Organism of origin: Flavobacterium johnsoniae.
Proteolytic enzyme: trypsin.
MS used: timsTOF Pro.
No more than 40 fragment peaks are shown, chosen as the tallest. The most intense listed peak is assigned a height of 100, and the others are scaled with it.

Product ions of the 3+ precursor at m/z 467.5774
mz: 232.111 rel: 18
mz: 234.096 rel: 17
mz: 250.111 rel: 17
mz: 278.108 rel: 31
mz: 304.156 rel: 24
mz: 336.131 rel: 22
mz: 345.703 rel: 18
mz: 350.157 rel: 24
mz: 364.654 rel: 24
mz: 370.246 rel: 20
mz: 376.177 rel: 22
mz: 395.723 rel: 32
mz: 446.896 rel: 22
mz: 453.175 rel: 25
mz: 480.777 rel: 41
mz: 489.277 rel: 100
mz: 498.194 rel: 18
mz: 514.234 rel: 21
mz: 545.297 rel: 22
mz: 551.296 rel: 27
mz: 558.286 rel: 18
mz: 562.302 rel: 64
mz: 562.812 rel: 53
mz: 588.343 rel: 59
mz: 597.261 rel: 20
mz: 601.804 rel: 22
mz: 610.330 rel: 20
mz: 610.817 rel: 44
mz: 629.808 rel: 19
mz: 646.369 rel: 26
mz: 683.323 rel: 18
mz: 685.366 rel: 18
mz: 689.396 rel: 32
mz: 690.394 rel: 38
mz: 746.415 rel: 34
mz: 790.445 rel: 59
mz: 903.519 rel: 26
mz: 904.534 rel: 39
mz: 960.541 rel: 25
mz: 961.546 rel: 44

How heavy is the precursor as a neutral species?
The m/z less the proton mass (1.00728), all multiplied by 3, is 1399.710 Da.

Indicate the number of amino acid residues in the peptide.
Peptide length = 12 residues.

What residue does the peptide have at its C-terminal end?
Arginine (R).

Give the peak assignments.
{"304.156": "y2", "489.277": "y4", "588.343": "y5", "689.396": "y6", "790.445": "y7", "395.723": "y7 2+", "903.519": "y8", "960.541": "y9", "480.777": "y9 2+", "562.302": "y10 2+", "278.108": "b2", "498.194": "b4", "610.330": "y11-H2O 2+", "610.817": "y11-NH3 2+"}

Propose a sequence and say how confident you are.
YNYGLTTVGKER
Confidence in the match: high

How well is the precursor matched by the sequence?
Calc. m/z 467.5771, error +0.6 ppm.